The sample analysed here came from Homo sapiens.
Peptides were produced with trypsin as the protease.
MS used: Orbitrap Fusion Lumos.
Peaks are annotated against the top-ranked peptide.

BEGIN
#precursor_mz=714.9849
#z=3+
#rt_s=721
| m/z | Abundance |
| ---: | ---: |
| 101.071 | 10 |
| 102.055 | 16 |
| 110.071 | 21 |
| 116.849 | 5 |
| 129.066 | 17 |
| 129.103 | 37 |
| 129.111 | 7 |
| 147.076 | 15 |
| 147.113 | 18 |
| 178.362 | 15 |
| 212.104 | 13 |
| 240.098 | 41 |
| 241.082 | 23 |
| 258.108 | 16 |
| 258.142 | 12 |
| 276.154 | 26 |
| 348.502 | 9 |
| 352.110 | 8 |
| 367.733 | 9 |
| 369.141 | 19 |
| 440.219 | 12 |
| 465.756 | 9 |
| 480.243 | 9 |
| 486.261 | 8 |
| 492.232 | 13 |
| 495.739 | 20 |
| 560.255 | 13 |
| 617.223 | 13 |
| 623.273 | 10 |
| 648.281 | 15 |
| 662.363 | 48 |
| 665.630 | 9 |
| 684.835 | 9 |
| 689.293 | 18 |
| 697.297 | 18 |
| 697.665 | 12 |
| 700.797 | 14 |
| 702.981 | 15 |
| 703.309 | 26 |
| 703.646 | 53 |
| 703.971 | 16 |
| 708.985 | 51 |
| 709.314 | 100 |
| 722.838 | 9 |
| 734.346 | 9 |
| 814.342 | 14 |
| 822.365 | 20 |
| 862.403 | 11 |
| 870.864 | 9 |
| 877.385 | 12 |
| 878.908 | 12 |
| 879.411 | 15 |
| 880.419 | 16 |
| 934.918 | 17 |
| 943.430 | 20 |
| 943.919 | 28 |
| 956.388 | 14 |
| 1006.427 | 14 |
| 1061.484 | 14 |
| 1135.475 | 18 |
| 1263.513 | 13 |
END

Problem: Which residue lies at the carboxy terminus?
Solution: Lysine, symbol K.

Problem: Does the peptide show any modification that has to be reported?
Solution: Yes. On the peptide: deamidation on N6.

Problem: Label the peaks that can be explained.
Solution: 147.113 = y(1)+ +K; 276.154 = y(2)+ +E; 492.232 = y(4)+ +SE; 877.385 = y(7)+ +EQQ; 1006.427 = y(8)+ +E; 1135.475 = y(9)+ +E; 1263.513 = y(10)+ +Q; 700.797 = y(11)++ +H; 822.365 = y(13)++ +KN[+0.9840]; 878.908 = y(14)++ +L; 943.430 = y(15)++ +E; 258.108 = b(2)+ +EQ; 880.419 = b(7)+; 129.103 = y(1)-H2O+; 258.142 = y(2)-H2O+; 623.273 = y(10)-H2O++; 934.918 = y(15)-NH3++; 240.098 = b(2)-H2O+; 241.082 = b(2)-NH3+; 369.141 = b(3)-H2O+; 862.403 = b(7)-H2O+; 495.739 = b(8)-H2O++; 560.255 = b(9)-H2O++; 689.293 = b(11)-H2O++; 102.055 = a(1)+; 708.985 = parent-H2O+++; 709.314 = parent-NH3+++; 101.071 = imm(Q); 110.071 = imm(H); 879.411 = y(14)++ 13C

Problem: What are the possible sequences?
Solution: EQELKN[+0.9840]HQEEEQQSEEK
ID confidence: probable

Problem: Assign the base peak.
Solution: m/z 709.314 is parent-NH3+++: the whole peptide after loss of ammonia.

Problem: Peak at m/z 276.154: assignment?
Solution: The identity of the m/z 276.154 peak is y(2)+: the last 2 residues (EK), charge 1+.